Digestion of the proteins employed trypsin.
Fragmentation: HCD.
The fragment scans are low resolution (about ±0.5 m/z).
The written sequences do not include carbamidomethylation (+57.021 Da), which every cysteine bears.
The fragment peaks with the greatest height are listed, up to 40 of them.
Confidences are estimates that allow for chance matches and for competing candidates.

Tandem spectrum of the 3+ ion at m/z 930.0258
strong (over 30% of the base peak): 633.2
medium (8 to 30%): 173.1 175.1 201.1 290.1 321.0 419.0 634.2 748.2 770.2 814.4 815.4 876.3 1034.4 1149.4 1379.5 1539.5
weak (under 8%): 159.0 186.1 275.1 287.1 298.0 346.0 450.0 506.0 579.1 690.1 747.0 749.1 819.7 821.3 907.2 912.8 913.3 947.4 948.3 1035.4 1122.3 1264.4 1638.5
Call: VTGQCCEEWVCDDDSAKDPMDDR
Confidence in the match: very high, 99%
Calculated monoisotopic mass: 2787.0517 Da | Share of listed intensity explained: 74% | Cleavages seen: 14 of 22 | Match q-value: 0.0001 | Observed mass: 2787.056 Da | Stretches of unproven order: V1-T2, G3-E8, P19-D21
Labelled peaks: 159.0 [immonium W]; 173.1 [a2]; 175.1 [y1]; 201.1 [b2]; 290.1 [y2]; 633.2 [y5]; 634.2 [y5 isotope]; 690.1 [y12^2]; 748.2 [y6]; 749.1 [y6 isotope]; 770.2 [y13^2]; 819.7 [y14^2]; 876.3 [y7]; 913.3 [y15^2]; 947.4 [y8]; 948.3 [y8 isotope]; 1034.4 [y9]; 1035.4 [y9 isotope]; 1149.4 [y10]; 1264.4 [y11]; 1379.5 [y12]; 1539.5 [y13]; 1638.5 [y14]